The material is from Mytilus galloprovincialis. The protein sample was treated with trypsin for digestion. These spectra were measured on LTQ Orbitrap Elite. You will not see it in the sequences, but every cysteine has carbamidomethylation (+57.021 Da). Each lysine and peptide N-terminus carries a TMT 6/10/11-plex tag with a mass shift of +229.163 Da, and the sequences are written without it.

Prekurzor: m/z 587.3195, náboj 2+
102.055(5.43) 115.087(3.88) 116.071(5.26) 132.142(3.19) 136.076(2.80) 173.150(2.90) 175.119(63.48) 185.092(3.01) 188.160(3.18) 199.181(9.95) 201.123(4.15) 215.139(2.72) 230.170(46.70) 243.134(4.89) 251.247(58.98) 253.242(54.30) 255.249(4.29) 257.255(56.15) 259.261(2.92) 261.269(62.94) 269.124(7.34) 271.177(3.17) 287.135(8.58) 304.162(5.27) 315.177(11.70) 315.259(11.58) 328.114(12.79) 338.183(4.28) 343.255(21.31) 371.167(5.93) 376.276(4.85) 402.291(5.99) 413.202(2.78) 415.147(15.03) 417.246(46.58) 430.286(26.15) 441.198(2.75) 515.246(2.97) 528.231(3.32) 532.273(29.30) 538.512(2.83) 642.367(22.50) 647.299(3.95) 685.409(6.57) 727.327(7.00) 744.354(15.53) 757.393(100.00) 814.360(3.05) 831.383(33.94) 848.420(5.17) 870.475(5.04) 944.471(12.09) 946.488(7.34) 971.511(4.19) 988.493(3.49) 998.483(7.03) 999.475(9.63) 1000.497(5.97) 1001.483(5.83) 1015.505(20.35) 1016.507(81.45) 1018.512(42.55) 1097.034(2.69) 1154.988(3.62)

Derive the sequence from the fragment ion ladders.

Since the precursor at m/z 587.3195 has charge 2+, its neutral mass is 1172.624 Da.

The y series is read from the C-terminus and starts from water plus a proton (19.018):
y1 175.119: +156.101 = R
y2 304.162: +129.043 = E
y3 417.246: +113.084 = L/I
y4 532.273: +115.027 = D
y5 647.299: +115.026 = D
y6 744.354: +97.055 = P
y7 831.383: +87.029 = S
The last y ion falls 342.25 short of MH+, which corresponds to L/I with the terminal +229.16

Series: b; read from: N-terminus; start: a proton (1.007):
b1 343.255: +342.248 = L/I with the terminal +229.16
b2 430.286: +87.031 = S
b4 642.367: +212.081 = a gap that may be D + P (this step gives no order)
b5 757.393: +115.026 = D
b6 870.475: +113.082 = L/I
From the end of the b ladder to the whole peptide (MH+, less water): 285.15 = a gap that may be E + R, or V + W (this step gives no order)

Answer: the peptide is LSPDDIER, with calculated mass 1172.624 Da. Caveat: nothing in these steps tells L from I.

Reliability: high
Ion assignments: 102.06 is immonium E | 175.12 is y1 | 230.17 is cleaved tag | 287.14 is y2-NH3 | 304.16 is y2 | 315.26 is a1 | 328.11 is internal-PDD | 343.26 is b1 | 402.29 is a2 | 415.15 is internal-SPDD | 417.25 is y3 | 430.29 is b2 | 441.20 is internal-PDDI | 515.25 is y4-NH3 | 532.27 is y4 | 642.37 is b4 | 647.30 is y5 | 727.33 is y6-NH3 | 744.35 is y6 | 757.39 is b5 | 814.36 is y7-NH3 | 831.38 is y7 | 870.48 is b6